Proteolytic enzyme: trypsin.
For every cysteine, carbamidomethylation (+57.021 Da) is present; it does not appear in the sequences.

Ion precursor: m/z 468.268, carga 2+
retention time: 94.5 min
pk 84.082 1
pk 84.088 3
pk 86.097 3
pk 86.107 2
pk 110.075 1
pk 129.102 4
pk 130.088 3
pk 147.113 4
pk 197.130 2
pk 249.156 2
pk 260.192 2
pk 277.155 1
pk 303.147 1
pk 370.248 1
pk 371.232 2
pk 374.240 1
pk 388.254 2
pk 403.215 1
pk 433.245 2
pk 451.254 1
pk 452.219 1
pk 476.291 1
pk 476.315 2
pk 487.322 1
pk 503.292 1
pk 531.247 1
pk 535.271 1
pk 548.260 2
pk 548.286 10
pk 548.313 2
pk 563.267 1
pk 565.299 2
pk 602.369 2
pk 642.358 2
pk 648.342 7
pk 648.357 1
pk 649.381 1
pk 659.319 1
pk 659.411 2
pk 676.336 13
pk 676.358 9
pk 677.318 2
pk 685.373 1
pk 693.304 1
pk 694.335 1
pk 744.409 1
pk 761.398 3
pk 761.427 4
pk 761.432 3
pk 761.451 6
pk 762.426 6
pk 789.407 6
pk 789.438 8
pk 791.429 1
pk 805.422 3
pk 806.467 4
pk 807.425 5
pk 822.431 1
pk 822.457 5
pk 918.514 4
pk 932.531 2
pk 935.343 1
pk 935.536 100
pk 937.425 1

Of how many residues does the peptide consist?
7 residues.

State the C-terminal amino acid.
Lysine, symbol K.

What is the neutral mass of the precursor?
Neutral mass = 2 × (m/z − 1.00728) = 934.521 Da.

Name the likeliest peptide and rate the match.
LYRDQLK - firm, 99%

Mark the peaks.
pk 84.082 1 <Imm-K-NH3>
pk 84.088 3 <?>
pk 86.097 3 <Imm-L/I>
pk 86.107 2 <?>
pk 110.075 1 <?>
pk 129.102 4 <y1-H2O>
pk 130.088 3 <y1-NH3>
pk 147.113 4 <y1>
pk 197.130 2 <?>
pk 249.156 2 <a2>
pk 260.192 2 <y2>
pk 277.155 1 <b2>
pk 303.147 1 <?>
pk 370.248 1 <y3-H2O>
pk 371.232 2 <y3-NH3>
pk 374.240 1 <?>
pk 388.254 2 <y3>
pk 403.215 1 <y6-NH3++>
pk 433.245 2 <?>
pk 451.254 1 <?>
pk 452.219 1 <?>
pk 476.291 1 <?>
pk 476.315 2 <?>
pk 487.322 1 <?>
pk 503.292 1 <y4>
pk 531.247 1 <b4-NH3>
pk 535.271 1 <?>
pk 548.260 2 <?>
pk 548.286 10 <b4>
pk 548.313 2 <?>
pk 563.267 1 <?>
pk 565.299 2 <?>
pk 602.369 2 <?>
pk 642.358 2 <y5-NH3>
pk 648.342 7 <?>
pk 648.357 1 <?>
pk 649.381 1 <?>
pk 659.319 1 <b5-NH3>
pk 659.411 2 <?>
pk 676.336 13 <b5>
pk 676.358 9 <?>
pk 677.318 2 <?>
pk 685.373 1 <?>
pk 693.304 1 <?>
pk 694.335 1 <?>
pk 744.409 1 <?>
pk 761.398 3 <?>
pk 761.427 4 <?>
pk 761.432 3 <a6>
pk 761.451 6 <?>
pk 762.426 6 <?>
pk 789.407 6 <?>
pk 789.438 8 <b6>
pk 791.429 1 <?>
pk 805.422 3 <y6-NH3>
pk 806.467 4 <?>
pk 807.425 5 <?>
pk 822.431 1 <?>
pk 822.457 5 <y6>
pk 918.514 4 <?>
pk 932.531 2 <?>
pk 935.343 1 <?>
pk 935.536 100 <precursor>
pk 937.425 1 <?>

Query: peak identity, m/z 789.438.
The peak at m/z 789.438 belongs to b6, i.e. the first 6 residues (LYRDQL), charge 1+.